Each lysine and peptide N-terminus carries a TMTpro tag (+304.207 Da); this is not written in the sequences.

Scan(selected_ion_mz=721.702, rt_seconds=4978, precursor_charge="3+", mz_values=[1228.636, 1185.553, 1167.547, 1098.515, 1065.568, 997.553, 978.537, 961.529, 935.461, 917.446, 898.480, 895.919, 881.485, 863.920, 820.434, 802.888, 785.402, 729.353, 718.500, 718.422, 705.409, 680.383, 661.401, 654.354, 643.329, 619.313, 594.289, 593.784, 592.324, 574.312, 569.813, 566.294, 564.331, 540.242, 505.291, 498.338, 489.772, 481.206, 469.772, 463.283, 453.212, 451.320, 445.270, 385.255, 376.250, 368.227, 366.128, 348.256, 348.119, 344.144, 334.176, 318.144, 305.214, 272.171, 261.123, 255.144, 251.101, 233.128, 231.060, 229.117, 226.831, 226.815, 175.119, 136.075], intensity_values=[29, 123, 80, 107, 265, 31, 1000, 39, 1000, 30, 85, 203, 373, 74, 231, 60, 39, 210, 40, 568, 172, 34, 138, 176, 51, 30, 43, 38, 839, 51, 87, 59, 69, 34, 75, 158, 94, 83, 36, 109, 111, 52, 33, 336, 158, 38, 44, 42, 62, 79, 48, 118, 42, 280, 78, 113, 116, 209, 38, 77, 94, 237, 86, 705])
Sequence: ASELDDYSPYGYLLPR (firm)
Modified residues: only the fixed ones; Molecular formula: C93[13C]7H148N20[15N]2O31; Bonds covered: 15 of 15; Order not shown by the fragments: none
Fragment annotation: immonium Y 136.075, y1 175.119, int(LD) 229.117, int(DD) 231.060, int(PY-CO) 233.128, int(YS) 251.101, y2-NH3 255.144, int(PY) 261.123, y2 272.171, intact tag 305.214, int(PYG) 318.144, int(GYL) 334.176, int(LDD) 344.144, int(DYS-H2O) 348.119, a1 348.256, int(DYS) 366.128, y3-NH3 368.227, b1 376.250, y3 385.255, b2-H2O 445.270, b2 463.283, int(PYGY) 481.206, y8^2+ 489.772, y4 498.338, a3 564.331, b3-H2O 574.312, b3 592.324, int(PYGYL) 594.289, y5 661.401, b4 705.409, y6 718.422, b5 820.434, y7 881.485, b6-H2O 917.446, b6 935.461, y8 978.537, y9 1065.568, b7 1098.515, b8-H2O 1167.547, b8 1185.553, y10 1228.636

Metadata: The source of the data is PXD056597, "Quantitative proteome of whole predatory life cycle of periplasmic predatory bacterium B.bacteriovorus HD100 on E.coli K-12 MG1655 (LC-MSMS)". The sample derives from Bdellovibrio bacteriovorus HD100. Digestion: trypsin. Instrument = Orbitrap Fusion Lumos.